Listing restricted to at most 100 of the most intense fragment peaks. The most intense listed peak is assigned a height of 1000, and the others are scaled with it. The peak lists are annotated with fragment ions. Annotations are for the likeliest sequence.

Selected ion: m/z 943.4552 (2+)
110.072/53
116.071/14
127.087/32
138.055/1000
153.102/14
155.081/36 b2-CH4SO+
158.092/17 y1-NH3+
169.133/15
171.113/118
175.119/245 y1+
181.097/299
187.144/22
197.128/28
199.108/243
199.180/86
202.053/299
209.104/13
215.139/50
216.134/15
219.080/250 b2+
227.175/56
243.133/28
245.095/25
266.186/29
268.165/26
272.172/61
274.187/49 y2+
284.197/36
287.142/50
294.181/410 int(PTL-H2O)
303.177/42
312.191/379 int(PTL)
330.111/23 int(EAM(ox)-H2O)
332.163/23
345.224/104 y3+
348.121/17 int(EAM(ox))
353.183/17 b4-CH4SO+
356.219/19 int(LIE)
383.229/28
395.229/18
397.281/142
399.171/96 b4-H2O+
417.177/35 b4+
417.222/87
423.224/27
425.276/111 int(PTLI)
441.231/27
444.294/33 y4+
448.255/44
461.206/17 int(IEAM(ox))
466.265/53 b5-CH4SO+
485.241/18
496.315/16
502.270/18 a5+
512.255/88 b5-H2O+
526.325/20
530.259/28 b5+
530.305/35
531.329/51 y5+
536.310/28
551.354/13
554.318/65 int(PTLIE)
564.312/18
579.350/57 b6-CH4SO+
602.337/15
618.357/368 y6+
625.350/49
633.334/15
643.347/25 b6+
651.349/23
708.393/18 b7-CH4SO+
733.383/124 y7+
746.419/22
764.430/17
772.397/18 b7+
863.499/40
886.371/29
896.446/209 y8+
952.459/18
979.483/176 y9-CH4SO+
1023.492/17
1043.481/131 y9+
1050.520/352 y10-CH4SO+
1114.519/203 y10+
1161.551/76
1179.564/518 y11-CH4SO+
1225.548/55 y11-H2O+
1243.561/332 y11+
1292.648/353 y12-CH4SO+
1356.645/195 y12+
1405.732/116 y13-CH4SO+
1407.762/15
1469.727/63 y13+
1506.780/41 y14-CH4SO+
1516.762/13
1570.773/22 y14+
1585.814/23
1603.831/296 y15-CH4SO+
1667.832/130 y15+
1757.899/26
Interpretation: AM(ox)PTLIEAM(ox)YDSSVAVR
Confidence: high
Elemental formula: C80H132N20O28S2
Theoretical neutral mass: 1884.8961 Da
Precursor error: -0.2 ppm
Intensity explained: 62%
Order not shown by the fragments: A1-M2

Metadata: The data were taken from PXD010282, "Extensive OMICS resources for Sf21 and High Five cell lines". Species in the dataset: Spodoptera frugiperda and Trichoplusia ni. Sample conditions: strain: Sf21; material: cells; extract: tryptic peptides, high pH reversed-phase prefractionated; method: MaxQuant Andromeda peak list, HCD FTMS. Proteins were subjected to digestion with trypsin. The peak lists were processed by MaxQuant, which moves fragments of known charge to their 1+ m/z.